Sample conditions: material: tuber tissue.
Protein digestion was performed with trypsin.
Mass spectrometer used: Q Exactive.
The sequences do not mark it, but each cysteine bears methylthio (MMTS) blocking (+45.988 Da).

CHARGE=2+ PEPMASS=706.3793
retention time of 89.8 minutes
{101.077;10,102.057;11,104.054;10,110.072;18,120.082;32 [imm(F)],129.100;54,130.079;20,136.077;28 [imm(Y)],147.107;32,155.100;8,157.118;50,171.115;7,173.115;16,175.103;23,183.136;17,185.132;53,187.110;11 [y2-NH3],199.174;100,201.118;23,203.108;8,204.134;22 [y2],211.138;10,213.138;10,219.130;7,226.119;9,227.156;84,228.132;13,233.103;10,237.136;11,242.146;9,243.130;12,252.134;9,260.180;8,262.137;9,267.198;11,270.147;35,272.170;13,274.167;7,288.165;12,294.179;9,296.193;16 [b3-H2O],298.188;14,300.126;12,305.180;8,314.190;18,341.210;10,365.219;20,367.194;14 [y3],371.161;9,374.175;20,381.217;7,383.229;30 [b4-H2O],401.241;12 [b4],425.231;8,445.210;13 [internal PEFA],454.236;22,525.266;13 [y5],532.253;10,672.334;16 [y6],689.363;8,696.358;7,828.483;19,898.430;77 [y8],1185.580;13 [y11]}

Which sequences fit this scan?
LLSSIPEFASYGK (firm)

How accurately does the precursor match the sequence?
The calculated m/z equals 706.3770; accordingly, the error equals +3.2 ppm.

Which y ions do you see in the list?
y2, y3, y5, y6, y8 and y11.

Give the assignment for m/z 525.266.
Peak at m/z 525.266, assigned y5: the last 5 residues (ASYGK), charge 1+.

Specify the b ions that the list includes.
b4.